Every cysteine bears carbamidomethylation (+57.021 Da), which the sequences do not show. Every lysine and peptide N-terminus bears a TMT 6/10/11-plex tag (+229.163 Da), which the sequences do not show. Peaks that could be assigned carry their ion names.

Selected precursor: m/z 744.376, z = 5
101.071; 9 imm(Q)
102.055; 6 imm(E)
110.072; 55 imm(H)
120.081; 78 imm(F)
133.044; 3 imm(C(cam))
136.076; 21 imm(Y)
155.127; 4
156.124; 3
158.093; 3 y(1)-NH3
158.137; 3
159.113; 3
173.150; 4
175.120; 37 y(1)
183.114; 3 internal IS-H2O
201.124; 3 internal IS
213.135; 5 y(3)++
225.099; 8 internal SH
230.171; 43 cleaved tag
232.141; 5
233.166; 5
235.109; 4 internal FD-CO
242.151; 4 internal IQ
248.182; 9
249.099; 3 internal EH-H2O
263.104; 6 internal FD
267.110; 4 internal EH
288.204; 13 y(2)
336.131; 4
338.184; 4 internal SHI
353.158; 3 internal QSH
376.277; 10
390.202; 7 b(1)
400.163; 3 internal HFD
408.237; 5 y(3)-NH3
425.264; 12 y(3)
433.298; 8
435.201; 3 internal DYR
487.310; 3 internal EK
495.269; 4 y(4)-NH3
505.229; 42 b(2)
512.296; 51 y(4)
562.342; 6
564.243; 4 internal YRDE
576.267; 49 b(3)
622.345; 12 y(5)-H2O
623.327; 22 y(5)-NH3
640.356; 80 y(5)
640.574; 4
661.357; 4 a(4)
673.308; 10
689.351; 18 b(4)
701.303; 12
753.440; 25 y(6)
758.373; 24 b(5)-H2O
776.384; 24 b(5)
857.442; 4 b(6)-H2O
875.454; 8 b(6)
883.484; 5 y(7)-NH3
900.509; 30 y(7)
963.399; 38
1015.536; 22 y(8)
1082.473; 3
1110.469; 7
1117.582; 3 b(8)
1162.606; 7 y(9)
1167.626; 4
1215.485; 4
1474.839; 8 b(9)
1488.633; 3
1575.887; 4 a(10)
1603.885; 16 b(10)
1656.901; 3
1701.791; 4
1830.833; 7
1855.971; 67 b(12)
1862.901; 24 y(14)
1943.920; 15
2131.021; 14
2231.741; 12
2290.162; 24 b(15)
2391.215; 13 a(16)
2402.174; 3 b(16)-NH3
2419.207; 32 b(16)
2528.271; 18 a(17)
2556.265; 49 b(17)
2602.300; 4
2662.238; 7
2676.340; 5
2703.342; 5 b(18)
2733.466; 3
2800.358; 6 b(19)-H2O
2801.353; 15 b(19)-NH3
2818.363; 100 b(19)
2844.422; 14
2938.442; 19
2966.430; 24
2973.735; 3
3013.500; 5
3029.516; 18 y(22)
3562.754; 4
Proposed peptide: CDAISVLEKEHDYRDEHFDFIQSHIR
Probability: 0.99
Other candidates: n/a
Modifications: only the fixed ones
Molecular formula: C158[13C]8H251N43[15N]2O50S
Theoretical neutral mass: 3716.8411 Da
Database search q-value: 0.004
Protein's organism: Homo sapiens

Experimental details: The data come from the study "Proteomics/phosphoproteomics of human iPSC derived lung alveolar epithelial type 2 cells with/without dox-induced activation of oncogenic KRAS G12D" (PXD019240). Species: Homo sapiens. Conditions of this sample: strain: iPSC line with NKX2-1 GFP and SFTPC tdTomato reporters; material: iPSC-derived alveolar epithelial type 2 cells; genotype: doxycycline-inducible KRAS G12D in AAVS1; extract: whole proteome; tmt mix: doxycycline vs vehicle. The protein sample was treated with trypsin for digestion. The experiment used Q Exactive HF-X as its mass spectrometer. These are deconvoluted peaks, so an ion of higher charge, the precursor included, can appear at its 1+ m/z.